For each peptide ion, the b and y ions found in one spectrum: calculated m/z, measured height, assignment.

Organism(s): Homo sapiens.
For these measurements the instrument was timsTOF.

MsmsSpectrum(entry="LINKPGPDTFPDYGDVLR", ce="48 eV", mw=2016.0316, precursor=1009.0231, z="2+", ions=[(341.218, 79, "b3"), (387.271, 56, "y3"), (469.313, 67, "b4"), (566.366, 47, "b5"), (623.388, 40, "b6"), (722.383, 41, "y6"), (835.467, 100, "b8"), (934.463, 42, "y8"), (1083.583, 30, "b10"), (1451.680, 23, "y13"), (1548.733, 39, "y14")])

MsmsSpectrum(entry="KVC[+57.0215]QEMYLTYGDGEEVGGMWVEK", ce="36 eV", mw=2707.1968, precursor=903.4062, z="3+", ions=[(526.749, 24, "b8^2"), (561.303, 61, "y4"), (577.273, 49, "b9^2"), (645.302, 36, "b5"), (658.804, 41, "b10^2"), (668.298, 43, "y12^2"), (749.365, 40, "y6"), (776.343, 40, "b6"), (778.340, 30, "y14^2"), (806.387, 100, "y7"), (828.864, 32, "y15^2"), (837.861, 28, "b14^2"), (885.406, 44, "y16^2"), (902.382, 42, "b15^2"), (905.455, 49, "y8"), (939.406, 30, "b7"), (951.916, 86, "b16^2"), (1032.458, 31, "y18^2"), (1034.498, 51, "y9"), (1052.490, 14, "b8"), (1153.538, 30, "b9"), (1161.009, 24, "y20^2"), (1163.540, 11, "y10"), (1217.032, 53, "b21^2"), (1220.562, 32, "y11")])

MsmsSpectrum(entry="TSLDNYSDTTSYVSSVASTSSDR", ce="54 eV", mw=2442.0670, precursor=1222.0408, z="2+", ions=[(377.178, 35, "y3"), (464.210, 72, "y4"), (531.241, 48, "b5"), (565.258, 14, "y5"), (652.290, 40, "y6"), (694.304, 67, "b6"), (723.327, 100, "y7"), (781.336, 57, "b7"), (822.395, 49, "y8"), (896.363, 21, "b8"), (909.427, 34, "y9"), (996.459, 58, "y10"), (1095.528, 33, "y11"), (1098.459, 25, "b10"), (1345.623, 53, "y13"), (1446.671, 16, "y14")])